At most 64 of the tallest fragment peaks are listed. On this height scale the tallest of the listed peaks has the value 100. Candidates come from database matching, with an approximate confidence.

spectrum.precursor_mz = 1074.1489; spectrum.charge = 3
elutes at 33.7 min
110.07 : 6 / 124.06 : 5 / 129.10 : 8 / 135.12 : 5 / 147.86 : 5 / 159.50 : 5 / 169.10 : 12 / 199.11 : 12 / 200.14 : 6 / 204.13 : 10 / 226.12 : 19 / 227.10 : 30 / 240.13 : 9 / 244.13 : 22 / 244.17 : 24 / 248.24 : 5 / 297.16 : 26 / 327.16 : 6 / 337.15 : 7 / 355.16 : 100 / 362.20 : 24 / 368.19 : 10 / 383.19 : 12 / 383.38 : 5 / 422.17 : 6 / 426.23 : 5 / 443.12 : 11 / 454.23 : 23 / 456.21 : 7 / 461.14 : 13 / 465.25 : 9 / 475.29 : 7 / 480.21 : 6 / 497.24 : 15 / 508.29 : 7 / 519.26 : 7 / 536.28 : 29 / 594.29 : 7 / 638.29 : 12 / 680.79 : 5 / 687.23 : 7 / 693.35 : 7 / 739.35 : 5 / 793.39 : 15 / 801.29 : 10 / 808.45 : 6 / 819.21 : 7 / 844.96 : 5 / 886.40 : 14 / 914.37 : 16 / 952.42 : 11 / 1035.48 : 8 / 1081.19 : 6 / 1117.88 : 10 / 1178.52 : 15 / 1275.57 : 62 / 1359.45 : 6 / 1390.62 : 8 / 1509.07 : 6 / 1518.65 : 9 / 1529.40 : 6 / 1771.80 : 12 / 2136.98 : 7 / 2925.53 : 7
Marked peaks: y2+ (204.13); y4+ (362.20); y5+ (475.29); y9+ (952.42); y11+ (1178.52); y12+ (1275.57); y12++ (638.29); y14+ (1518.65); y17+ (1771.80); y17++ (886.40); b4+ (461.14); b6+ (687.23); y1-H2O+ (129.10); b4-H2O+ (443.12); internal-APG (226.12); internal-PAA (240.13); internal-APQ (297.16); internal-PEQ-H2O (337.15); internal-PEQ (355.16); internal-AAPQ (368.19); internal-PGVE (383.19); internal-PEQV (454.23); internal-TPEQ (456.21); internal-PAAPQ (465.25); internal-PGVEN (497.24); internal-PAAPQA (536.28); internal-PGVENP (594.29)
Suggested sequence: C(+39.99)SETPEQVPAAPQAPGVENPPEADC(+57.02)MIGTGK, outside chance, 35%; other, favoured, 65%

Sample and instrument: Proteins were proteolysed with trypsin. Instrument used: Q Exactive.